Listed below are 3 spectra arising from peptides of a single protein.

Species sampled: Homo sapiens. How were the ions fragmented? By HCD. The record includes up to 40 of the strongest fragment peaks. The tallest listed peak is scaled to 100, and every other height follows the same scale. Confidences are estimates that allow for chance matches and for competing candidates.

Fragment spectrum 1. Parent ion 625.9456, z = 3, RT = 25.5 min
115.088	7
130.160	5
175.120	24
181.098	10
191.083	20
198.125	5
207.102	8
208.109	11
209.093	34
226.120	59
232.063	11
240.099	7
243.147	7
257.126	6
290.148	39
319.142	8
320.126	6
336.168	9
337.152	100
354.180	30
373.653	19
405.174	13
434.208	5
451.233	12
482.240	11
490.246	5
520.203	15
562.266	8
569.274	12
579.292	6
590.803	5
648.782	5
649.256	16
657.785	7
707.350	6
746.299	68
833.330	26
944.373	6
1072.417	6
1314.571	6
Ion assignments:
175.120  y1 +R
290.148  y2 +D
405.174  y3 +D
520.203  y4 +D
746.299  y6 +PE
373.653  y6 2+
833.330  y7 +S
1314.571  y11
657.785  y11 2+
209.093  b2 +(-17.03)-QP
337.152  b3 +Q
434.208  b4 +P
562.266  b5 +Q
944.373  y8-NH3
1072.417  y9-NH3
648.782  y11-H2O 2+
191.083  b2-H2O
319.142  b3-H2O
320.126  b3-NH3
181.098  a2
198.125  internal-PQ-CO
226.120  internal-PQ
257.126  internal-QQ
354.180  internal-QPQ
451.233  internal-PQPQ
482.240  internal-QPQQ
569.274  internal-PQQQS
579.292  internal-PQPQQ
707.350  internal-PQPQQQ
Sequence: (-17.03)-QPQPQPQQQSPEDDDR (firm, 99%)

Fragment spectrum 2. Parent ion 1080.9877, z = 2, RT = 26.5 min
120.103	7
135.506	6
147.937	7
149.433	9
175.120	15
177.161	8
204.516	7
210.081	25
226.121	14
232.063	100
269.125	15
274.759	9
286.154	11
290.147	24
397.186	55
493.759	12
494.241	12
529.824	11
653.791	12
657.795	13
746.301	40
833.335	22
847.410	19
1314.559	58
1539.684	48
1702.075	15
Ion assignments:
175.120  y1 +R
290.147  y2 +D
746.301  y6
833.335  y7 +S
1314.559  y11
657.795  y11 2+
1539.684  y13 +PQ
269.125  b3 +PGN
397.186  b4 +Q
494.241  b5 +P
847.410  b8 +QPQ
226.121  internal-QP
Sequence: PGNQPQPQPQQQSPEDDDR (firm, 99%)

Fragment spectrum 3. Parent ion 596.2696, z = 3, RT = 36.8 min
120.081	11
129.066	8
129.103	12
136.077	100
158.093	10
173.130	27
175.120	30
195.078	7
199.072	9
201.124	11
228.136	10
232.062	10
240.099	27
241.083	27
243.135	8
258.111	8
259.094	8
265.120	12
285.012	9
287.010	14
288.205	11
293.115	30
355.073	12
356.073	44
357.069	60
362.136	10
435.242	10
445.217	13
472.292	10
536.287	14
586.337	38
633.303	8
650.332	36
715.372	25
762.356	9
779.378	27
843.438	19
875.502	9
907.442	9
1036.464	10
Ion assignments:
175.120  y1 +R
288.205  y2 +L
435.242  y3 +M(+15.99)
536.287  y4 +T
650.332  y5 +N
779.378  y6 +E
907.442  y7 +Q
1036.464  y8 +E
259.094  b2 +EE
158.093  y1-NH3
472.292  y4-CH4SO
586.337  y5-CH4SO
633.303  y5-NH3
762.356  y6-NH3
843.438  y7-CH4SO
445.217  y7-H2O 2+
241.083  b2-H2O
173.130  internal-SL-CO
201.124  internal-SL
240.099  internal-EQ-H2O
243.135  internal-LE
258.111  internal-EQ
265.120  internal-EY-CO
293.115  internal-EY
136.077  imm Y
Sequence: EEYESLEQENTM(+15.99)LR (firm, 99%)

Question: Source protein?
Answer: Basic leucine zipper transcriptional factor ATF-like 3 (BATF3, Q9NR55).

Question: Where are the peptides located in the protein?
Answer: PGNQPQPQPQQQSPEDDDR (19-37), QPQPQPQQQSPEDDDR (22-37), EEYESLEQENTMLR (65-78).

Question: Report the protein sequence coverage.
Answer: The protein has 127 residues and they cover 33 of them (26%).